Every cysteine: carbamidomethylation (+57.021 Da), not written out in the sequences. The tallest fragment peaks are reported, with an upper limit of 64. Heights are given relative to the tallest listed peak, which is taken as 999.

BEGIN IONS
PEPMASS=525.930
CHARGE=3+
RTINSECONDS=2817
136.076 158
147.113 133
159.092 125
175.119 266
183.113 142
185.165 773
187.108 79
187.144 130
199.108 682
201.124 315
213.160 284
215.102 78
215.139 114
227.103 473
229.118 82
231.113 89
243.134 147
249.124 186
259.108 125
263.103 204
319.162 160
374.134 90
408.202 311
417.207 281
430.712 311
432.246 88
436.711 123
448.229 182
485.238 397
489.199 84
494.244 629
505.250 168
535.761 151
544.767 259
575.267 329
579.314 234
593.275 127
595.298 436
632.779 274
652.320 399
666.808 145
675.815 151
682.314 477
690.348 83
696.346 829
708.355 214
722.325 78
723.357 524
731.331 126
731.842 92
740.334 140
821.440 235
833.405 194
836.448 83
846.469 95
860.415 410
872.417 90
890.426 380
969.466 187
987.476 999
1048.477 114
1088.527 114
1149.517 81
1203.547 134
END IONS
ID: LVVDTGMHAFGWSR
Reliability: near certain
Modified residues: none
Formula: C71H106N20O19S
Calculated mass: 1574.7664 Da
Explained intensity: 31%
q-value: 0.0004
Neutral mass: 1574.768 Da
Residues whose order the peaks leave open: G6-M7, W12-S13
Annotated peaks:
mz,ion
175.119,y1+
448.229,y3+
505.250,y4+
652.320,y5+
723.357,y6+
860.415,y7+
430.712,y7++
1048.477,y9+
1149.517,y10+
575.267,y10++
632.779,y11++
682.314,y12++
731.842,y13++
213.160,b2+
185.165,a2+
159.092,W immonium

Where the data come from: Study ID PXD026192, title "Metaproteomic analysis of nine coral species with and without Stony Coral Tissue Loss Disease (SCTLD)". Coral skeleton with tissue was lysed in 5% SDS by brushing and tip sonication, then reduced (DTT), alkylated (CAA) and trypsin-digested on micro S-traps; label-free bottom-up LC-MS/MS on an Orbitrap Fusion Lumos. The proteins underwent trypsin digestion. MS used: Orbitrap Fusion Lumos.